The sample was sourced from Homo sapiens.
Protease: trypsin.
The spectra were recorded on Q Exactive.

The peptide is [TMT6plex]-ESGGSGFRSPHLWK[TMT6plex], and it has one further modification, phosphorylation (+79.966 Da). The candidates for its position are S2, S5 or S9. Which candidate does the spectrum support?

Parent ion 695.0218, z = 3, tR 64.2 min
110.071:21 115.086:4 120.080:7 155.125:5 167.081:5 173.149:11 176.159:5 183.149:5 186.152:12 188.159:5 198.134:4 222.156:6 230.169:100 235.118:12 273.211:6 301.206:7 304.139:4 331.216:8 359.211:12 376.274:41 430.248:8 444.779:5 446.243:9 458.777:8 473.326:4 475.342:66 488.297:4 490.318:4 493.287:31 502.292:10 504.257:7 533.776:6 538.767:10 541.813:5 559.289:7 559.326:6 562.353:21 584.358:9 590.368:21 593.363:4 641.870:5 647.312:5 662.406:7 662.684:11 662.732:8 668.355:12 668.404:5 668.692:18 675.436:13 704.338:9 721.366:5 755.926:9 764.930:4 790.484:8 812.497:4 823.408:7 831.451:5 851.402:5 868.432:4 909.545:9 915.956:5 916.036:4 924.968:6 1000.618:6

Looking at b(8) 2+ at 504.257, b(5) at 647.312 and b(6) at 704.338, the match is with S9, not with S5. Checked against b(2) at 446.243, b(8) 2+ at 504.257 and b(6) at 704.338: S9 fits, no fit for S2. [TMT6plex]-ESGGSGFRS[Phospho]PHLWK[TMT6plex], with S9 as the site.

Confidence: 99%
Assigned peaks:
- y(1), 376.274
- y(2), 562.353
- y(3), 675.436
- y(4), 812.497
- y(5), 909.545
- b(1), 359.211
- b(2), 446.243
- b(5), 647.312
- b(6), 704.338
- b(7), 851.402
- b(8) 2+, 504.257
- b(9)-H3PO4 2+, 538.767
- a(1), 331.216
- a(7), 823.408
- immonium H, 110.071
- immonium F, 120.080
- intact tag, 230.169